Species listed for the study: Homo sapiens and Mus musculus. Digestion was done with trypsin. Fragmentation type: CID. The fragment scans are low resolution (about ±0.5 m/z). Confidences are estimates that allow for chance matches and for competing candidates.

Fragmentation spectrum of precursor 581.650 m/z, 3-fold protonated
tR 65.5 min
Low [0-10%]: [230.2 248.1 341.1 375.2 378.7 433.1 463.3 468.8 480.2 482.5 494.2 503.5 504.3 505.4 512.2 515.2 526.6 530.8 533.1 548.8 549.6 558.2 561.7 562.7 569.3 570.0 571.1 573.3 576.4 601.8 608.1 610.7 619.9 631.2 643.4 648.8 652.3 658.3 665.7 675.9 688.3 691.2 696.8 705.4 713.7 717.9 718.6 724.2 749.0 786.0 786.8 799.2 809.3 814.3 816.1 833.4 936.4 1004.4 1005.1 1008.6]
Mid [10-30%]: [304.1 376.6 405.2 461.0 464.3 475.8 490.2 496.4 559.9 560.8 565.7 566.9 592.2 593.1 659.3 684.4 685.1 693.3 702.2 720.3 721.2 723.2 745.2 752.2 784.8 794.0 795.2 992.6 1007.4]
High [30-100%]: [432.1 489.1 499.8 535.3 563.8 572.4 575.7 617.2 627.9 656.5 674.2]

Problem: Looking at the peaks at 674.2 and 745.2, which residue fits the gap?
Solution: With a residue mass of 71.0, alanine (A) matches the gap of 71.0.

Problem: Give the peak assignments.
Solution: 304.1 = y2 +ER, 375.2 = y3 +A, 432.1 = y4 +G, 489.1 = y5 +G, 617.2 = y7 +GA, 674.2 = y8 +G, 745.2 = y9 +A, 816.1 = y10 +A, 814.3 = b8, 464.3 = b9 2+ +L, 499.8 = b10 2+ +A, 535.3 = b11 2+ +A, 563.8 = b12 2+ +G, 592.2 = b13 2+ +G, 627.9 = b14 2+ +A, 656.5 = b15 2+ +G, 685.1 = b16 2+ +G, 720.3 = b17 2+ +A, 784.8 = b18 2+ +E, 575.7 = precursor-H2O 3+, 433.1 = y4 13C, 490.2 = y5 13C

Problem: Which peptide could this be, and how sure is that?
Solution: [+229.1629]-VGSAGAAALAAGGAGGAER
How sure: high, 99%

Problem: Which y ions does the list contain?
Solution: y2, y3, y4, y5, y7, y8, y9 and y10.

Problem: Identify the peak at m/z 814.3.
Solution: mz=814.3; ion=b8; description=the first 8 residues (VGSAGAAA), charge 1+

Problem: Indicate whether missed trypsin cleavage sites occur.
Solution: The peptide contains none.

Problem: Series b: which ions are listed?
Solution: b8, b9, b10, b11, b12, b13, b14, b15, b16, b17 and b18.